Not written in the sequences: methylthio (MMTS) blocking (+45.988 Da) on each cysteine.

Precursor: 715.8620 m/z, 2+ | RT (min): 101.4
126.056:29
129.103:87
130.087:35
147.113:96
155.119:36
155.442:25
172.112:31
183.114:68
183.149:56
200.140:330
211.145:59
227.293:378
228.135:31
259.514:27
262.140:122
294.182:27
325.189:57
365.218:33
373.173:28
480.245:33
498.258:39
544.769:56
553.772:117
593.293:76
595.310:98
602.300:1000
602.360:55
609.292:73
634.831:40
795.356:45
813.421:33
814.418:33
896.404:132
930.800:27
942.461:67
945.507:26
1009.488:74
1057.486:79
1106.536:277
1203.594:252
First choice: NLPPLTADFAEDK
ID confidence: 99%
Molecular formula: C64H99N15O22; Error: +0.4 ppm; Share of listed intensity explained: 75%; Bond coverage: 8 of 12; Protein: Albumin (ALB, P02769); Protein positions: 324-336; Protein's organism: Bos taurus; Neutral mass: 1429.709 Da; Peptide ends: one end was not made by the enzyme; Residues whose order the peaks leave open: N1-L2, A7-D8, F9-E11
What each peak is:
y1-H2O	129.10
y1-NH3	130.09
y1	147.11
internal LP-CO	183.15
a2	200.14
internal LP	211.15
b2	228.14
y2	262.14
b3	325.19
y3-H2O	373.17
internal PLTAD	498.26
y10-H2O²⁺	544.77
y10²⁺	553.77
y11-H2O²⁺	593.29
internal PPLTAD	595.31
y11²⁺	602.30
y5	609.29
y7	795.36
y8	896.40
y9	1009.49
y10	1106.54
y11	1203.59

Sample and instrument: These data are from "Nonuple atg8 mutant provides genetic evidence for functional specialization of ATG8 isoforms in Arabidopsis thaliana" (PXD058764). Derived from Arabidopsis thaliana. Experimental condition: strain: Col-0; material: seedlings, 7-day-old; extract: streptavidin pull-down of biotinylated proteins, on-bead trypsin digest. Protease used: trypsin. MS2 spectra: HCD, acquired on Orbitrap Exploris 480.